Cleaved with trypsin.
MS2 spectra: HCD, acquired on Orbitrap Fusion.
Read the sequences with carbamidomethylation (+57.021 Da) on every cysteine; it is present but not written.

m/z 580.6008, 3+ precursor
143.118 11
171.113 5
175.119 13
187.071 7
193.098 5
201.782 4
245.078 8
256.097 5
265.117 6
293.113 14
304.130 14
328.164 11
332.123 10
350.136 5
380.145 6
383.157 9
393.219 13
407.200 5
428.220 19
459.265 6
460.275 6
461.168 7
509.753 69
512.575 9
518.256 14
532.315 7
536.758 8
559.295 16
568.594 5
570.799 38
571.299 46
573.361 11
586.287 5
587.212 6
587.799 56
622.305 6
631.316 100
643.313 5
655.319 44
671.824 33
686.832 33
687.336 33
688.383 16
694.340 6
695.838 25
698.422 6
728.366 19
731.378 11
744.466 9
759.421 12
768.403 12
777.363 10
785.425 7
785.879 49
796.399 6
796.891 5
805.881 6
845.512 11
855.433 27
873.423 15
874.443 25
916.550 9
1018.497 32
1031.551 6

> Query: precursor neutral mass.
Evaluating 3 × (m/z − 1.00728) gives 1738.781 Da.

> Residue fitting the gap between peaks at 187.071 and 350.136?
Difference 163.065, in line with tyrosine (Y) (residue mass 163.063).

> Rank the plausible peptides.
EGYQ[+0.9840]SGVYSIHEVDR (99%)

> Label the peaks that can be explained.
175.119: y1, 518.256: y4, 655.319: y5, 328.164: y5++, 768.403: y6, 855.433: y7, 428.220: y7++, 1018.497: y8, 509.753: y8++, 559.295: y9++, 587.799: y10++, 631.316: y11++, 695.838: y12++, 777.363: y13++, 805.881: y14++, 187.071: b2, 350.136: b3, 622.305: y11-H2O++, 686.832: y12-H2O++, 332.123: b3-H2O, 461.168: b4-H2O, 265.117: int. YQ[+0.9840]-CO, 293.113: int. YQ[+0.9840], 380.145: int. YQ[+0.9840]S, 687.336: y12-H2O++ isotope

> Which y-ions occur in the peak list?
y1, y4, y5, y6, y7, y8, y9, y10, y11, y12, y13 and y14.

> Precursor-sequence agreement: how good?
The calculated m/z comes out at 580.6006, for an error of +0.4 ppm.